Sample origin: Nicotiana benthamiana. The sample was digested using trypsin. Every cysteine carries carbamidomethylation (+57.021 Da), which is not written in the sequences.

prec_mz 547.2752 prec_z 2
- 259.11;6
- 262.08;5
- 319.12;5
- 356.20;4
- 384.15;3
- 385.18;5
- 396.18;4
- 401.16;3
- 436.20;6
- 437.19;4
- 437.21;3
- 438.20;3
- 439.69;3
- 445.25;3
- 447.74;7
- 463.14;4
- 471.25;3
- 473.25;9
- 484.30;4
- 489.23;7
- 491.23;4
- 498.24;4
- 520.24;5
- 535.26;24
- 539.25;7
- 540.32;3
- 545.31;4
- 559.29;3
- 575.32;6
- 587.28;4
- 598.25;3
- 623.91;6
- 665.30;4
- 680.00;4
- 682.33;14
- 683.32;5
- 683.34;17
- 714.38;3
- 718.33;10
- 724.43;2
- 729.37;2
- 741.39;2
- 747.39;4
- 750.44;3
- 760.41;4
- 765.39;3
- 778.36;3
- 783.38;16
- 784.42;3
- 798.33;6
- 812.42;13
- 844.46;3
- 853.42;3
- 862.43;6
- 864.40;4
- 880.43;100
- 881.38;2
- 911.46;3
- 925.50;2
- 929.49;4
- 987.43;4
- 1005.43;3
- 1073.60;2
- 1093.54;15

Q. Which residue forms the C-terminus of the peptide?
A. It is arginine (R).

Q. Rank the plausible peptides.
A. VNPTFVTCR
Certainty: 99%
Could also be: none

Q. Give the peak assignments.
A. 436.20 -> y3; 535.26 -> y4; 682.33 -> y5; 783.38 -> y6; 880.43 -> y7; 559.29 -> b5; 665.30 -> y5-17; 862.43 -> y7-18; 489.23 -> y8-17^2; 741.39 -> b7-18; 1093.54 -> parent; 262.08 -> internal TC; 445.25 -> internal PTFV

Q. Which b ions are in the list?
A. b5.

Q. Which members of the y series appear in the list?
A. y3, y4, y5, y6 and y7.

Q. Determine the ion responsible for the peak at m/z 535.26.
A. Ion: y4. m/z: 535.26. Corresponds to the last 4 residues (VTCR), charge 1+.

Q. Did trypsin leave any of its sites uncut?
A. No missed sites.